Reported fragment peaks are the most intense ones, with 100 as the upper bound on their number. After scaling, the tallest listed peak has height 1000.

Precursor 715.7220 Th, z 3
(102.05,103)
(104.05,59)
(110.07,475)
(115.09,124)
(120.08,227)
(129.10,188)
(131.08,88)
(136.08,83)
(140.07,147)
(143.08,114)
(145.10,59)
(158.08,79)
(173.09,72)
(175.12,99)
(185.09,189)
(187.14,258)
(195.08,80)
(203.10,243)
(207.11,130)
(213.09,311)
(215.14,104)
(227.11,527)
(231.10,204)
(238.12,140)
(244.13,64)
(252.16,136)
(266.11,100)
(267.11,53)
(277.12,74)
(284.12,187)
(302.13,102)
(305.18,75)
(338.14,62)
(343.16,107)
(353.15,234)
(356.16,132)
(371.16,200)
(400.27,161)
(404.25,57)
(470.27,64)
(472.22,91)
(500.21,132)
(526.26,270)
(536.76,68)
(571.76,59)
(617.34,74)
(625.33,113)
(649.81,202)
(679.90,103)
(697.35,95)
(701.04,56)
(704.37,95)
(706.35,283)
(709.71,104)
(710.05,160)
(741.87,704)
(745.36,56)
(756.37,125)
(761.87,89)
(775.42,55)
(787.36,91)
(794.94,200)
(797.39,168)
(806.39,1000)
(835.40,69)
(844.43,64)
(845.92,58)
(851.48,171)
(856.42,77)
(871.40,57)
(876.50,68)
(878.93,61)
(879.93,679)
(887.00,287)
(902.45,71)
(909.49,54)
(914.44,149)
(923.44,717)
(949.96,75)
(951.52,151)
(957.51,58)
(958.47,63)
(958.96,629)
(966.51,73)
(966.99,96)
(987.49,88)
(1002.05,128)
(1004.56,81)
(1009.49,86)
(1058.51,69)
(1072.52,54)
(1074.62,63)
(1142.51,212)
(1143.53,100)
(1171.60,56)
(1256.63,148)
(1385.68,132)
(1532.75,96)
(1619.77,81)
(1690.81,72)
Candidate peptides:
* AATEALC(pam)NLLAKEDKVVASK (long shot)
Neutral mass: 2144.144 Da
Marked peaks:
102.05  immonium E
115.09  a2
129.10  y1-H2O
143.08  b2
244.13  b3
305.18  y3
404.25  y4
709.71  prec-H2O^3+
710.05  prec-NH3^3+
794.94  y14^2+
851.48  y15^2+
887.00  y16^2+
951.52  y17^2+
958.47  b9
1002.05  y18^2+
1074.62  y10

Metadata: The specimen is from Akkermansia muciniphila ATCC BAA-835. Conditions of this sample: strain: MucT (ATCC BAA-835); material: cells; medium: basal medium; treatment: vehicle control; time: 12 h. Proteins were digested with trypsin. MS/MS on Orbitrap Exploris 480, fragmentation by HCD.